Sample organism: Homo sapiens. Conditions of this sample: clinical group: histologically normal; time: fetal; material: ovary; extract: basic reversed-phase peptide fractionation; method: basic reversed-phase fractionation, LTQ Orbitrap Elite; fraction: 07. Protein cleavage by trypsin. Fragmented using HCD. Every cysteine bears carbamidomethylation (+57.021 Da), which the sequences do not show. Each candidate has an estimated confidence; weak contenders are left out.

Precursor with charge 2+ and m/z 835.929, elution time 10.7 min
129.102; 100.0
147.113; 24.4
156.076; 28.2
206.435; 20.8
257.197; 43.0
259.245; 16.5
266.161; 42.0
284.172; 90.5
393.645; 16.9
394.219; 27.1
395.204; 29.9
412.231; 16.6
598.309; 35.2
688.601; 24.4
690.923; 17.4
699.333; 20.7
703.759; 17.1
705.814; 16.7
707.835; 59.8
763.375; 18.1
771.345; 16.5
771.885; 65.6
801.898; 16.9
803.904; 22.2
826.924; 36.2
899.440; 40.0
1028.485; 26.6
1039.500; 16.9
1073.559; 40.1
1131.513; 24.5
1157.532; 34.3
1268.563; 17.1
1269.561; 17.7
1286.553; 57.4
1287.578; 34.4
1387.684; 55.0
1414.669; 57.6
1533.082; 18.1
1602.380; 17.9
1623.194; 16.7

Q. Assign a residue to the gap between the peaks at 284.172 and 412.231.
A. A residue mass of 128.059, that of glutamine (Q), matches the observed gap of 128.059.

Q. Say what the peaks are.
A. 129.102 (y1-H2O), 284.172 (y2), 771.885 (y12^2), 707.835 (y11^2), 1414.669 (y11), 1286.553 (y10), 1387.684 (b11), 257.197 (b2), 266.161 (y2-H2O), 1073.559 (b9), 899.440 (y7), 826.924 (prec-H2O^2), 598.309 (y4), 1157.532 (y9), 395.204 (y3-NH3), 394.219 (y3-H2O), 1028.485 (y8), 147.113 (y1), 699.333 (y11-NH3^2), 763.375 (y12-NH3^2), 1269.561 (y10-NH3), 1268.563 (y10-H2O), 412.231 (y3)

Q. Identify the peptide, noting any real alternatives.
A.
* KKKEEEATEWQHK (prob. 99%)

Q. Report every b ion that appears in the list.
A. b2, b9 and b11.

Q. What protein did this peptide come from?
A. Radixin (RDX, P35241), residues 436 to 448.

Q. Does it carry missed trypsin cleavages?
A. After K1, K2 and K3; 3 in total.